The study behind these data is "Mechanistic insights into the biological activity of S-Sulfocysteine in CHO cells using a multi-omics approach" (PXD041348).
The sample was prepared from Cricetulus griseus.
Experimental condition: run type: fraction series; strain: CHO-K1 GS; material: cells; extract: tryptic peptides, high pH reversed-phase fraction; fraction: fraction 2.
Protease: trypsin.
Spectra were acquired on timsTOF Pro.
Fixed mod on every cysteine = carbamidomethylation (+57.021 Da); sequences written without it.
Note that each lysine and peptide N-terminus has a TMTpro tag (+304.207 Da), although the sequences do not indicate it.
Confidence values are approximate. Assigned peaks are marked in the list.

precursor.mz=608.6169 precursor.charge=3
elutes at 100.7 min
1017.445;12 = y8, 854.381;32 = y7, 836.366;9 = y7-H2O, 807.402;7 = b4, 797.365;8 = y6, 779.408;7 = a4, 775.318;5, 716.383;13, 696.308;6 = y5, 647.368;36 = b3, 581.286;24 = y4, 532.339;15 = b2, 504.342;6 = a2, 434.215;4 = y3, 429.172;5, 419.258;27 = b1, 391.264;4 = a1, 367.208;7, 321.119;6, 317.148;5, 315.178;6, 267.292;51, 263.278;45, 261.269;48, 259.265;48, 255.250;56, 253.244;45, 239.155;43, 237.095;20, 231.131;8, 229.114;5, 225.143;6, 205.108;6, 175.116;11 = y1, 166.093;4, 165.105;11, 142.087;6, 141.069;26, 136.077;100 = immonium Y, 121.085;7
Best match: NIDCYGTDFCVR
Confidence: 99%
Molecular formula: C71[13C]7H119N19[15N]2O25S2 | Theoretical neutral mass: 1822.8303 Da | Precursor mass error: -0.8 ppm | Matched intensity: 39% | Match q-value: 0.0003 | Neutral mass: 1822.829 Da | Order not shown by the fragments: C10-V11